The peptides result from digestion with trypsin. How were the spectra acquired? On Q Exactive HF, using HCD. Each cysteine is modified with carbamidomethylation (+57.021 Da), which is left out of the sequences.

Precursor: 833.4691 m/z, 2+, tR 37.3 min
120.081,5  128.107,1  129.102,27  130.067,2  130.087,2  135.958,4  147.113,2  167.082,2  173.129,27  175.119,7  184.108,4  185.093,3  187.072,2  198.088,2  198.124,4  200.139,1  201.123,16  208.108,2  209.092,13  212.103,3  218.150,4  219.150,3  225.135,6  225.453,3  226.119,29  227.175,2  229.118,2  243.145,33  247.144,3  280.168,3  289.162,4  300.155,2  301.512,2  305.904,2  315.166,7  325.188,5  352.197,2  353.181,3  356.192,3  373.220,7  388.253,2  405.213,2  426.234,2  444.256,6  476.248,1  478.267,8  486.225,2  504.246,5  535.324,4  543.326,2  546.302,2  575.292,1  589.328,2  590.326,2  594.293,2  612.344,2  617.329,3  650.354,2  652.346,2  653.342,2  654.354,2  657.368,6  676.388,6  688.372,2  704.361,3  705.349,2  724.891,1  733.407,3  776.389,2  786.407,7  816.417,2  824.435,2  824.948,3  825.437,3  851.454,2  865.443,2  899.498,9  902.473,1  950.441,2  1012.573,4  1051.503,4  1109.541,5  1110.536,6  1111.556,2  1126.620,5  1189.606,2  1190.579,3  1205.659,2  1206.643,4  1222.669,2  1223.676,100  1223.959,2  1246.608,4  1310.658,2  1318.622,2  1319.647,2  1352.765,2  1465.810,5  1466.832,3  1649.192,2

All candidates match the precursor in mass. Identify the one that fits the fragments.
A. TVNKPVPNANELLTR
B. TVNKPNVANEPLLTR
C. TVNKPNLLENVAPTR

(C)

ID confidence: 99%
Ion assignments:
173.129 a(2)
175.119 y(1)
184.108 int(PN-28)
201.123 b(2)
212.103 int(PN)
227.175 int(LL)
243.145 int(NK)
315.166 b(3)
325.188 int(PNL)
356.192 y(3)-17
373.220 y(3)
426.234 b(4)-17
444.256 y(4)
543.326 y(5)
612.344 y(11)(2+)
654.354 b(6)
657.368 y(6)
676.388 y(12)(2+)
724.891 y(13)-17(2+)
733.407 y(13)(2+)
786.407 y(7)
824.948 precursor-17(2+)
899.498 y(8)
1012.573 y(9)
1126.620 y(10)
1205.659 b(11)-17
1206.643 y(11)-17
1222.669 b(11)
1223.676 y(11)
1465.810 y(13)